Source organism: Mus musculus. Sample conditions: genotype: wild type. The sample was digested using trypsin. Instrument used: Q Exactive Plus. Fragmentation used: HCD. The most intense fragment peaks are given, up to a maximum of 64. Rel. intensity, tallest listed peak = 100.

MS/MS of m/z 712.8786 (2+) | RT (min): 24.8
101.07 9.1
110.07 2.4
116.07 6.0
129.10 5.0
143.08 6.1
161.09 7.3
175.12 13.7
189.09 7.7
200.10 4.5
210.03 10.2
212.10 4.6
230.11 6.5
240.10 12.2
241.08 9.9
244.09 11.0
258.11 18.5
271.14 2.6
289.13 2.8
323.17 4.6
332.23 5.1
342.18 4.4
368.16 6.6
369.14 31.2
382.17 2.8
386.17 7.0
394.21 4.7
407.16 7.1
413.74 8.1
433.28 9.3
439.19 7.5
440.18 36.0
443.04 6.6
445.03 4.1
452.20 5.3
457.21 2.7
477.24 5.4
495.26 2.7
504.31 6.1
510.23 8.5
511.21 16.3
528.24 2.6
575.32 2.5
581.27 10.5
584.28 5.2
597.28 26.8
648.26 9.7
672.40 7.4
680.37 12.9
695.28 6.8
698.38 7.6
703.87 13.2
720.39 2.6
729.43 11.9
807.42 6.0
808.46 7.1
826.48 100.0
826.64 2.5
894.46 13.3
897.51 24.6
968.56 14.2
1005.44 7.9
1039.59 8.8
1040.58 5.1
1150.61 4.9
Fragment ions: 101.07 [a1], 129.10 [y1-H2O], 143.08 [int AA], 200.10 [int QA], 230.11 [a2], 240.10 [b2-H2O], 241.08 [b2-NH3], 258.11 [b2], 271.14 [int QAA], 323.17 [int APGP], 332.23 [y2], 342.18 [int QAAA], 368.16 [b3-H2O], 369.14 [b3-NH3], 386.17 [b3], 394.21 [int PGPAA], 413.74 [y8++], 433.28 [y3], 439.19 [b4-H2O], 440.18 [b4-NH3], 457.21 [b4], 495.26 [int PGPAAT], 504.31 [y4], 510.23 [b5-H2O], 511.21 [b5-NH3], 528.24 [b5], 575.32 [y12-H2O++], 581.27 [b6-H2O], 672.40 [y6], 703.87 [precursor-H2O++], 729.43 [y7], 808.46 [y8-H2O], 826.48 [y8], 897.51 [y9], 968.56 [y10], 1039.59 [y11]
Candidate: QEQAAAPGPAATK[+57.0215]K
Estimated probability: 75%
Alternatives: something unlisted - 25%
Measured neutral mass: 1423.743 Da